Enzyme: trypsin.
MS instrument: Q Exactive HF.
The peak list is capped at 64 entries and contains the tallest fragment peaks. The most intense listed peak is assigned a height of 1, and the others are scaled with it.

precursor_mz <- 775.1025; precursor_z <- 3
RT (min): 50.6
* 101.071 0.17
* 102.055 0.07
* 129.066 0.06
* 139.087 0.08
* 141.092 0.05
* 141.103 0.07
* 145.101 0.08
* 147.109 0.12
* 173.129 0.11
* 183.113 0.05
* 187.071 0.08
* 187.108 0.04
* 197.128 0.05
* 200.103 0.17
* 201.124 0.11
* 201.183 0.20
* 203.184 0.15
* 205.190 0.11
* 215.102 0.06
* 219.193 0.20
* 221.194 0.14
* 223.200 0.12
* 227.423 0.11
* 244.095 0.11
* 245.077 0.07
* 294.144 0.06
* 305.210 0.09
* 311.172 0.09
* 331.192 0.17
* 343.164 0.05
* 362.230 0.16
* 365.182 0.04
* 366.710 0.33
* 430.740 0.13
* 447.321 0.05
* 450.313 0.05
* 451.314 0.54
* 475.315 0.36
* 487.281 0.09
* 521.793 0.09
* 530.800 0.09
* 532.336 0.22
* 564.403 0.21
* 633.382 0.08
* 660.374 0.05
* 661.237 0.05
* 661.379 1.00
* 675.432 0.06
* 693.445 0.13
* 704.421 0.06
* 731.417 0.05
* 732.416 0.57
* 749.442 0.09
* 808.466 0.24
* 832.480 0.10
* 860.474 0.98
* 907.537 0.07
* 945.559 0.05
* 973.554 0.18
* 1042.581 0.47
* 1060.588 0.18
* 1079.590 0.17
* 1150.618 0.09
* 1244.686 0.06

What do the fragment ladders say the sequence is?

Neutral mass 2322.286 Da (precursor m/z 775.1025, 3+).

Reading the y ions from the C-terminus, with water plus a proton (19.018) as the start:
y1 451.314: +432.296 = K(+304.21)
y2 564.403: +113.089 = L/I
y3 693.445: +129.042 = E
y4 808.466: +115.021 = D
y5 907.537: +99.071 = V
y7 1079.590: +172.053 = a gap, perhaps D + G
y8 1150.618: +71.028 = A
From the last y ion to the intact peptide (MH+): 1172.67 = a gap that this step does not resolve

In the b series, reading runs from the N-terminus and begins at a proton (1.007):
b1 362.230: +361.223 = G with the terminal +304.21
b2 475.315: +113.085 = L/I
b3 532.336: +57.021 = G
b4 661.379: +129.043 = E
b5 732.416: +71.037 = A
b6 860.474: +128.058 = Q
b7 973.554: +113.080 = L/I
b8 1060.588: +87.034 = S

From b 1060.588, y 1150.618 and the neutral mass: 113.09 = L/I

Combined: (itraq8)-GLGEAQLSLA[gap 172.053]VDELK(itraq8). These steps give only the mass of each gap. Each L may be isoleucine.

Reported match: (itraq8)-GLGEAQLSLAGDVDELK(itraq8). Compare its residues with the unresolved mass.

172.053 Da is GD, whose residues add up to 172.048.
Peptide mass: 2322.289 Da (calculated).

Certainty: 0.99
Fragment matches: 101.071 Imm-Q | 102.055 Imm-E | 129.066 int(AG) | 173.129 int(LS-CO) | 183.113 int(LS-H2O) | 187.071 int(GE) | 187.108 int(DV-CO) | 200.103 int(AQ) | 201.124 int(LS) | 215.102 int(DV) | 245.077 int(DE) | 305.210 cleaved tag | 362.230 b1 | 447.321 a2 | 451.314 y1 | 475.315 b2 | 532.336 b3 | 564.403 y2 | 633.382 a4 | 661.379 b4 | 675.432 y3-H2O | 693.445 y3 | 704.421 a5 | 732.416 b5 | 808.466 y4 | 832.480 a6 | 860.474 b6 | 907.537 y5 | 945.559 a7 | 973.554 b7 | 1042.581 b8-H2O | 1060.588 b8 | 1079.590 y7 | 1150.618 y8